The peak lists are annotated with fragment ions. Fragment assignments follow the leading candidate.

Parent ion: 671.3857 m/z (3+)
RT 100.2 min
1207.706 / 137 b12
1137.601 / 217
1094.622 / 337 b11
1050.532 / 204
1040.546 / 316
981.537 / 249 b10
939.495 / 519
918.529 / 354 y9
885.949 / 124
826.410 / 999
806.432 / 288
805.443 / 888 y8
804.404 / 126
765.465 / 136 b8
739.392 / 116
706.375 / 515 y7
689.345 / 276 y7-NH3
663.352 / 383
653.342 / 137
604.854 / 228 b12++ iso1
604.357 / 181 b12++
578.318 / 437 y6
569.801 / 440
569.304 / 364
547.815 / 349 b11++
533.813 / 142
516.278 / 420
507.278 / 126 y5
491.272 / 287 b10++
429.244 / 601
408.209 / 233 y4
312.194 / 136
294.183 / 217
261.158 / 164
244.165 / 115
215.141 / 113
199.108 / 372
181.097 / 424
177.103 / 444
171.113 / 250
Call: KKPAGPSVSELIVQAVSSSK
Certainty: very likely, 90%
Mods: none | Chemical formula: C88H154N24O29 | Error: +1.9 ppm | Explained intensity: 38% | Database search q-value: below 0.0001 | Source protein: Histone H1.1 (H1-1, P43275) | Residues whose order the peaks leave open: K1-V8, S9-E10, S17-K20
Another precursor seems to contribute: GFPTIYFSPANK/2 at m/z 671.35, with y2 261.158, y4 429.244, y5 516.278, y6 663.352, b7 826.410, y8 939.495, y9 1040.546, y10 1137.601

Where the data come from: The sample was sourced from Mus musculus. Enzymatic digestion was performed using trypsin. Measured on Orbitrap Exploris 480 (HCD).